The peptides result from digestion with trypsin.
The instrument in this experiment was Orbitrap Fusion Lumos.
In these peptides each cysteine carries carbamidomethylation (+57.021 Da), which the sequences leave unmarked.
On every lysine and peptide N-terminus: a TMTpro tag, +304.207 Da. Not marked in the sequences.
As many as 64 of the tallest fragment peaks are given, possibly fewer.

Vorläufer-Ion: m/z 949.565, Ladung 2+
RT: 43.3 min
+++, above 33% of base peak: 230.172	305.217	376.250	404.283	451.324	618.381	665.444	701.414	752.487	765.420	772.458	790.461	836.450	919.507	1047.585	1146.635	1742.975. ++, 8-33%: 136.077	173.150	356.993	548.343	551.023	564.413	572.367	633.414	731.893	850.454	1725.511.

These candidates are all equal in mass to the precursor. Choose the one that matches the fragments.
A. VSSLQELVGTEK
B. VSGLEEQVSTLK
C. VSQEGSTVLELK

B
Compare the matched b and y ions: 2 for A, 10 for B and 3 for C.

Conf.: 0.99
Marked peaks: {"y1": 451.324, "y2": 564.413, "y3": 665.444, "y4": 752.487, "b1": 404.283, "b3": 548.343, "b5": 790.461, "b6": 919.507, "b7": 1047.585, "b8": 1146.635, "b5-H2O": 772.458, "tag ion": 305.217}